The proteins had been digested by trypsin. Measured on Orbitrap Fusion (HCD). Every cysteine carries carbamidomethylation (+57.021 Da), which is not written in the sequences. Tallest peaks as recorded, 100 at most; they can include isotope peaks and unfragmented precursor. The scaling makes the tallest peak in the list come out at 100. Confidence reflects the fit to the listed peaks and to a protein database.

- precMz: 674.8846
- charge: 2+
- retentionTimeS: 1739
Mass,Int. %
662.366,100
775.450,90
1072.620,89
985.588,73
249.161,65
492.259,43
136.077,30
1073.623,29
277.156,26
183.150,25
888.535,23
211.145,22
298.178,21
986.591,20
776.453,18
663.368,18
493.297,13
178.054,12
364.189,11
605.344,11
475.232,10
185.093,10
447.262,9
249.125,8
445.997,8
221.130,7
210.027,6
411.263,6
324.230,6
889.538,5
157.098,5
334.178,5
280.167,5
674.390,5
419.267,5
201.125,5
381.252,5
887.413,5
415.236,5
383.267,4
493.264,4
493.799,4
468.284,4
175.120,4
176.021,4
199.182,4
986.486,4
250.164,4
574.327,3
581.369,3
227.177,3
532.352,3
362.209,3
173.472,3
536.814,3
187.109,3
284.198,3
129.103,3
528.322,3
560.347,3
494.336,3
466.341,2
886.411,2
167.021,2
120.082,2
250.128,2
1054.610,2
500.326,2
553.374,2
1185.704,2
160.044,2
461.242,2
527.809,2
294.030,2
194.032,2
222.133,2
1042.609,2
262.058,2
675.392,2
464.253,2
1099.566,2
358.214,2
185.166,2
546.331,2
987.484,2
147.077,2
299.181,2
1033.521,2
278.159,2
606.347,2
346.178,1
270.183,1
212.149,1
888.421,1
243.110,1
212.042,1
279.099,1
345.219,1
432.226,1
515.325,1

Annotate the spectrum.
175.12 = y1 +R; 492.26 = y4 +PGY; 605.34 = y5 +L; 662.37 = y6 +G; 775.45 = y7 +I; 888.54 = y8 +I; 985.59 = y9 +P; 493.30 = y9^2; 1072.62 = y10 +S; 536.81 = y10^2; 1185.70 = y11 +I; 277.16 = b2 +YI; 364.19 = b3 +S; 461.24 = b4 +P; 574.33 = b5 +I; 475.23 = y4-17; 1054.61 = y10-18; 527.81 = y10-18^2; 346.18 = b3-18; 249.16 = a2; 546.33 = a5; 157.10 = internal SP-28; 183.15 = internal PI-28; 185.09 = internal SP; 199.18 = internal II-28; 201.13 = internal IS; 211.15 = internal PI; 227.18 = internal II; 280.17 = internal ISP-18; 284.20 = internal IIG; 298.18 = internal ISP; 324.23 = internal PII; 381.25 = internal PIIG; 411.26 = internal ISPI; 494.34 = internal PIIGL; 136.08 = immonium Y; 212.15 = internal PI+i; 250.16 = a2+i; 278.16 = b2+i; 299.18 = internal ISP+i; 493.26 = y4+i; 493.80 = y9^2+i; 606.35 = y5+i; 663.37 = y6+i; 776.45 = y7+i; 889.54 = y8+i; 986.59 = y9+i; 1073.62 = y10+i

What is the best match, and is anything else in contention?
  YISPIIGLPGYR (confidence 0.99)

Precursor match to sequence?
Calculated m/z 674.8848 implies an error of -0.3 ppm.

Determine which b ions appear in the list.
b2, b3, b4 and b5.

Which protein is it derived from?
Putative membrane protein (KsCSTR_25970, Q1Q762, Kuenenia stuttgartiensis), residues 137 to 148 (other genes whose proteins hold it: 1).

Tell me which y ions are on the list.
y1, y4, y5, y6, y7, y8, y9, y10 and y11.